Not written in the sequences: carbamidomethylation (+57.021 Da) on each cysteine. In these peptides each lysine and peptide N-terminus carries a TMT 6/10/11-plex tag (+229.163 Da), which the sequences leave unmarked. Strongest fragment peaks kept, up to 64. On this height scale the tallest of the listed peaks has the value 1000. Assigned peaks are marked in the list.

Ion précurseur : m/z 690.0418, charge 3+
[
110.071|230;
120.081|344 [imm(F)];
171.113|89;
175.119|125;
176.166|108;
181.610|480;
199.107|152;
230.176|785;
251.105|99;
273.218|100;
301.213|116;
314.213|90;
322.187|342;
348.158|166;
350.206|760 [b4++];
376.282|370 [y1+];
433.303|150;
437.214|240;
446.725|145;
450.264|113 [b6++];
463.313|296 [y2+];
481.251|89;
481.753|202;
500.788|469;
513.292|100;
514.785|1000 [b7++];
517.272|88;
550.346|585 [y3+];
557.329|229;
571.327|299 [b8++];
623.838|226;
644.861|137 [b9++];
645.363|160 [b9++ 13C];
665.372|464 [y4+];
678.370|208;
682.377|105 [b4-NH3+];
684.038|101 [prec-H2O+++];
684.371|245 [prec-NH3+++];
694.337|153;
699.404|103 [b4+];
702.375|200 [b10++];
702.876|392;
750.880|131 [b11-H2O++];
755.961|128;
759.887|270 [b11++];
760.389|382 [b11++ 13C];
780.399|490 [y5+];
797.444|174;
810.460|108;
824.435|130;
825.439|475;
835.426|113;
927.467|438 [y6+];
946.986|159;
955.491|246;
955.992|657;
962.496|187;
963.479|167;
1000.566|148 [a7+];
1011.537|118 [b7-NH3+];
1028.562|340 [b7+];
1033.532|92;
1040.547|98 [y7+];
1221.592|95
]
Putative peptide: TRPDLSEIFDDSSK 0.99
Mods: only the fixed ones; Chemical formula: C84[13C]8H148N20[15N]2O31; Calculated mass: 2067.0890 Da; Precursor error: +7.0 ppm; Matched intensity: 48%; Protein: Phosphate acetyltransferase (pta, P0A9M8)

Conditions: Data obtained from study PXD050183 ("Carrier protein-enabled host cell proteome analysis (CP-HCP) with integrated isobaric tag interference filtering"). Sample from Escherichia coli. Conditions of this sample: strain: DH5-alpha; material: cell lysate digest; medium: LB broth. Digestion of the proteins employed trypsin. The instrument in this experiment was Orbitrap Fusion; ions were fragmented by HCD.